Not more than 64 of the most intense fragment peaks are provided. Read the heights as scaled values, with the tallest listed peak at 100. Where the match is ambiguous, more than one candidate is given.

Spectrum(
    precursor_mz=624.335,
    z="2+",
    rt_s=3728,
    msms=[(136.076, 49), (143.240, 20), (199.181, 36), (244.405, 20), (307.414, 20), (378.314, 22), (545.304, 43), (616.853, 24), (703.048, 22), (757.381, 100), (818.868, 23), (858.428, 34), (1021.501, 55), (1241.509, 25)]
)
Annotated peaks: imm Y 136.08, a2 199.18, y5 545.30, y7 757.38, y8 858.43, y9 1021.50
Best match: ILYTPDTPATR
Confidence: highly likely
Not ruled out: none
Chemical formula: C56H90N14O18
Cleavages seen: 4 of 10
Protein: Phospholipid-transporting ATPase ABCA1 (Abca1, P41233)
Position in protein: 383-393
Measured neutral mass: 1246.655 Da
Stretches of unproven order: P5-D6, T7-R11

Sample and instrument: The specimen is from Mus musculus. Cleavage enzyme: trypsin. Data were collected with HCD fragmentation on Orbitrap Exploris 480.